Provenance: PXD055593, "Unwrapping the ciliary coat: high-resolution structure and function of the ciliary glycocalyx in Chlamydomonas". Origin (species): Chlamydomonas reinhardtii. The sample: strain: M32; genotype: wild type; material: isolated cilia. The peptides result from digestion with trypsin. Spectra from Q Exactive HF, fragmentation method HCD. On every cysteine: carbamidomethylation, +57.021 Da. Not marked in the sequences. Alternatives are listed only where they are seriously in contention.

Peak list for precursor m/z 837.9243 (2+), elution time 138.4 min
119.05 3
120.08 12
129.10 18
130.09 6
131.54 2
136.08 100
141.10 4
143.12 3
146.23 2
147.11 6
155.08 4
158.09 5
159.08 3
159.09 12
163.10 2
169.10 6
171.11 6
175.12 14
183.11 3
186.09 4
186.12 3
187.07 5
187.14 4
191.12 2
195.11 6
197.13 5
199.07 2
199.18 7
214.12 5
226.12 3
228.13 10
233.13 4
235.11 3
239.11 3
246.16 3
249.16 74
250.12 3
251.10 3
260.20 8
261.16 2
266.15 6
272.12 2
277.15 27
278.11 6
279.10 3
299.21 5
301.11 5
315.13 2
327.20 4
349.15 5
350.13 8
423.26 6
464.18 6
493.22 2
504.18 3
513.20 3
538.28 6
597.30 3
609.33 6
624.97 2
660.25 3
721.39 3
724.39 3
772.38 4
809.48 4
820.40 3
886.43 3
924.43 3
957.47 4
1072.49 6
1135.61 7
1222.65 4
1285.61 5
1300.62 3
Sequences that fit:
1. YLIGGVDANYADYIK - 0.99
Modified residues: none; Error: +2.4 ppm; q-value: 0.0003; From protein: FAS1 domain-containing protein (CHLRE_09g394200v5, A0A2K3DDA0); Observed mass: 1673.834 Da; Specificity: one end was not made by the enzyme; Residues the ladder does not order: Y1-L2, G4-V6
Annotation: 129.10 -> y1-H2O, 130.09 -> y1-NH3, 136.08 -> imm Y, 143.12 -> internal IG-CO, 147.11 -> y1, 158.09 -> internal AN-CO, 159.08 -> internal DA-CO, 171.11 -> internal IG, 186.09 -> internal AN, 187.07 -> internal DA, 214.12 -> internal GGV, 228.13 -> internal IGG, 249.16 -> a2, 250.12 -> internal NY-CO, 251.10 -> internal DY-CO, 260.20 -> y2, 272.12 -> internal GVD, 277.15 -> b2, 278.11 -> internal NY, 279.10 -> internal DY, 301.11 -> internal DAN, 327.20 -> internal IGGV, 350.13 -> internal YAD, 423.26 -> y3, 464.18 -> internal DANY, 513.20 -> internal YADY, 538.28 -> y4, 609.33 -> y5, 772.38 -> y6, 886.43 -> y7, 957.47 -> y8, 1072.49 -> y9, 1285.61 -> y12